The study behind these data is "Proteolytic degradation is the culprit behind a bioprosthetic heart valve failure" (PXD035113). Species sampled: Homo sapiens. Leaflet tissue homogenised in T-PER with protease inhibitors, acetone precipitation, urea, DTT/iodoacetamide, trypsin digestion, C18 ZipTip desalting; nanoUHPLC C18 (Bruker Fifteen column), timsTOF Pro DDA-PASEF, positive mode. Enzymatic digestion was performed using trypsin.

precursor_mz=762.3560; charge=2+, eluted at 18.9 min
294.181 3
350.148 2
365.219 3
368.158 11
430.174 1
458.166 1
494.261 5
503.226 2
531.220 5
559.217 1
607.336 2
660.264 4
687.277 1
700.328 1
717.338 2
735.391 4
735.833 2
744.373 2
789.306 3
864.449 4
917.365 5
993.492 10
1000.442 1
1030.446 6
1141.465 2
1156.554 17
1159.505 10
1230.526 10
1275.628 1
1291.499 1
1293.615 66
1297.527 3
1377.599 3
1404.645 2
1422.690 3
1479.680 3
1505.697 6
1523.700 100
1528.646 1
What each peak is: 294.181: y(2) | 365.219: y(3) | 494.261: y(4) | 864.449: y(7) | 993.492: y(8) | 1156.554: y(9) | 1293.615: y(10) | 368.158: b(3) | 531.220: b(4) | 660.264: b(5) | 789.306: b(6) | 917.365: b(7) | 1030.446: b(8) | 1230.526: b(10) | 1377.599: b(11) | 1404.645: y(11)-H2O | 350.148: b(3)-H2O | 503.226: a(4) | 1523.700: p | 430.174: internal EHY | 559.217: internal EHYE
ID: TEHYEEQIEAFK
How sure: 99%
Formula: C68H98N16O24
Calculated monoisotopic mass: 1522.6940 Da
Precursor error: +2.3 ppm
Matched intensity: 85%
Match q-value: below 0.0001
Taxon: Homo sapiens
Precursor neutral mass: 1522.697 Da
Order not fixed by the main ion series: T1-E2